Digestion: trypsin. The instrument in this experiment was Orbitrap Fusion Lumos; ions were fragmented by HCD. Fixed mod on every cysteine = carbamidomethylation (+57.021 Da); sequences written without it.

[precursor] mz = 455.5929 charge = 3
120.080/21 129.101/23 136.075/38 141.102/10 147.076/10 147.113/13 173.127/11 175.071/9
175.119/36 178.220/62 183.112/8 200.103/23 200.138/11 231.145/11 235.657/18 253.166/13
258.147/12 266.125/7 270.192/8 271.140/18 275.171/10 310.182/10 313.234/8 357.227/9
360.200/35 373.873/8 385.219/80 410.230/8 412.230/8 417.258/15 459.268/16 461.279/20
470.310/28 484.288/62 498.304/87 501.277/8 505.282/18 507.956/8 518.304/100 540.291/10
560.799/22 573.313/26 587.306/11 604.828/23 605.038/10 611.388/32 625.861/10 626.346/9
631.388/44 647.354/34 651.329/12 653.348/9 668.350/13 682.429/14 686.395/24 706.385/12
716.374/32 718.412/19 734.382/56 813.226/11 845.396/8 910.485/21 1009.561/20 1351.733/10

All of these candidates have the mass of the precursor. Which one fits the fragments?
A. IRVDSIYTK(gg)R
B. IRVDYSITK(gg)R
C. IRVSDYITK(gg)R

B, that is, IRVDYSITK(gg)R. Matched b and y ions by option: 6 for A, 9 for B and 7 for C.

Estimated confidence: very high
Interpreted peaks:
175.119,y1
417.258,y2
518.304,y3
631.388,y4
626.346,y9++
270.192,b2
484.288,b4
647.354,b5
734.382,b6
501.277,y3-NH3
253.166,b2-NH3
716.374,b6-H2O
706.385,a6
136.075,immonium Y